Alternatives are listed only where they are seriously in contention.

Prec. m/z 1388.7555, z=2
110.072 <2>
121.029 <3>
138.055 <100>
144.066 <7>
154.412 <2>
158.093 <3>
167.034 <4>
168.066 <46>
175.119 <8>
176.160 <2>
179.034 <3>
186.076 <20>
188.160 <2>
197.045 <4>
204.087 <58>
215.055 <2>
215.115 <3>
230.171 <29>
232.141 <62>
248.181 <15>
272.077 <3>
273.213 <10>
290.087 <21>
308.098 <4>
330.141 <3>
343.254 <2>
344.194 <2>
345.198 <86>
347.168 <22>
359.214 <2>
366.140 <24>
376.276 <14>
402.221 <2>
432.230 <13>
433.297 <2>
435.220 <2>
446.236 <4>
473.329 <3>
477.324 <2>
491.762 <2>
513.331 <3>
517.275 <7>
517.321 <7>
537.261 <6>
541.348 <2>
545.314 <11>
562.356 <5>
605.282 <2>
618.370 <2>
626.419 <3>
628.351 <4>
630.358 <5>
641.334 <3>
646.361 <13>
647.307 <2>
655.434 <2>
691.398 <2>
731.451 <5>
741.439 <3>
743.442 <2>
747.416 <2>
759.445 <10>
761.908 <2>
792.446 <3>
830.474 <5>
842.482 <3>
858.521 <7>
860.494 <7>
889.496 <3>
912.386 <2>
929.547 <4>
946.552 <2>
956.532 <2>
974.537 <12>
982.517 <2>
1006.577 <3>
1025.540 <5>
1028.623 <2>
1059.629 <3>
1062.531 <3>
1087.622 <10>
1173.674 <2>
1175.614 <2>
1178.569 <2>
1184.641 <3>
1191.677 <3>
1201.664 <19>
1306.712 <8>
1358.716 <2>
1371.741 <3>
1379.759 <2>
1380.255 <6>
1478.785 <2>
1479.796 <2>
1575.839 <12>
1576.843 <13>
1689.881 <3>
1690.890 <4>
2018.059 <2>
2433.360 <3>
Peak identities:
y1: 175.119
y2: 232.141
y3: 347.168
y4: 446.236
y5: 517.275
y6: 630.358
y7: 743.442
y8: 830.474
y9: 929.547
y11: 1191.677
y14: 1478.785
y15: 1575.839
y16: 1689.881
y19: 2018.059
b1: 345.198
b2: 432.230
b3: 545.314
b4: 646.361
b5: 759.445
b6: 860.494
b7: 974.537
b8: 1087.622
b9: 1201.664
y1-NH3: 158.093
y2-NH3: 215.115
y3-NH3: 330.141
y11-H2O: 1173.674
b4-H2O: 628.351
b5-H2O: 741.439
b6-H2O: 842.482
b7-H2O: 956.532
b9-NH3: 1184.641
a3: 517.321
a4: 618.370
a5: 731.451
a8: 1059.629
int. PGTEYV: 647.307
intact tag: 230.171
y14 13C: 1479.796
y15 13C: 1576.843
y16 13C: 1690.890
Best candidate: (+229.16)-N(+0.98)SITLTNLNPGTEYVVSIIAVN(+0.98)GR (confident, 99%)
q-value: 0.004
Source protein: Fibronectin (Fn1, P11276)
Location: 1501-1524
Taxon: Mus musculus
Precursor neutral mass: 2775.496 Da
Residues the ladder does not order: G11-E13, Y14-V15

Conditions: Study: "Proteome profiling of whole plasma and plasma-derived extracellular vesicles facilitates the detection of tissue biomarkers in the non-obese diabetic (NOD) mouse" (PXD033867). Origin (species): Mus musculus. Plasma from pre-diabetic NOD mice (a type 1 diabetes model) was profiled as whole depleted plasma and as plasma-derived extracellular vesicle fractions. The aim was to test whether parallel analysis increases proteome depth and helps find tissue-enriched proteins. Conditions of this sample: strain: NOD; fraction: HiRIEF fraction 02. Digestion protease: trypsin. MS2 spectra: HCD, acquired on Q Exactive HF.